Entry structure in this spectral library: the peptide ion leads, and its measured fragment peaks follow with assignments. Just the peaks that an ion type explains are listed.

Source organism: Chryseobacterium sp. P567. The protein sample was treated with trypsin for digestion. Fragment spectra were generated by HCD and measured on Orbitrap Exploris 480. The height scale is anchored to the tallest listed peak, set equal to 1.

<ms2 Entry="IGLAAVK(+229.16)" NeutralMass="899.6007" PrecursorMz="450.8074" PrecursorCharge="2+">
<peak_mz>546.381 617.418 376.276 475.344 171.113 242.150 787.523 284.197 143.118 313.187 230.170 185.128 157.133 327.239 730.501 143.081 256.165 115.086 355.234 398.276 359.249 256.202 528.370 426.271 266.186 441.803</peak_mz>
<h>1.00 0.86 0.84 0.78 0.39 0.29 0.25 0.22 0.17 0.17 0.15 0.13 0.12 0.07 0.06 0.05 0.05 0.04 0.04 0.03 0.02 0.01 0.01 0.01 0.01 0.01</h>
<annotation>"y3" "y4" "y1" "y2" "b2" "internal GLA" "y6" "b3" "a2" "internal GLAA" "whole tag" "internal LA" "internal LA-CO" "a4" "y5" "internal AA" "internal LAA" "internal AA-CO" "b4" "a5" "y1-NH3" "a3" "y3-H2O" "b5" "b3-H2O" "p-H2O++"</annotation>
</ms2>
Assignment confidence: 99%

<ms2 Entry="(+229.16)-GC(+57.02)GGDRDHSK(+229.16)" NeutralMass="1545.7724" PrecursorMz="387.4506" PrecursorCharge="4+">
<peak_mz>110.071 474.214 463.308 376.276 230.170 382.948 550.787 447.223 542.742 287.192 522.276 541.781 383.199 362.165 504.245 133.043 676.293 416.701 419.226 391.176 600.366 513.763 232.158 445.298 630.803 436.247 291.683 513.269 420.868</peak_mz>
<h>1.00 0.70 0.59 0.53 0.49 0.21 0.13 0.13 0.12 0.11 0.08 0.07 0.07 0.07 0.07 0.07 0.06 0.06 0.05 0.05 0.05 0.04 0.04 0.04 0.04 0.04 0.04 0.04 0.03</h>
<annotation>"imm(H)" "b7++" "y2" "y1" "whole tag" "p-H2O++++" "y8++" "b2" "b8++" "b1" "y7++" "y8-H2O++" "p-H2O++++ isotope" "b8+++" "b3" "imm(C(cam))" "b5" "b6++" "a2" "b9+++" "y3" "y7-NH3++" "y2++" "y2-H2O" "y9++" "y5++" "y3-H2O++" "y7-H2O++" "y9+++"</annotation>
</ms2>
Assignment confidence: 99%

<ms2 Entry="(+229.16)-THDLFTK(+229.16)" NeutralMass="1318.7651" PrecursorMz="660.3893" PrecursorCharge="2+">
<peak_mz>230.170 583.304 376.276 110.071 331.218 737.476 852.503 651.387 624.392 477.321 989.557 651.878 843.452 696.386</peak_mz>
<h>1.00 0.41 0.40 0.32 0.32 0.28 0.21 0.14 0.12 0.12 0.12 0.11 0.08 0.08</h>
<annotation>"whole tag" "b3" "y1" "imm(H)" "b1" "y4" "y5" "p-H2O++" "y3" "y2" "y6" "p-NH3++" "b5" "b4"</annotation>
</ms2>
Assignment confidence: 99%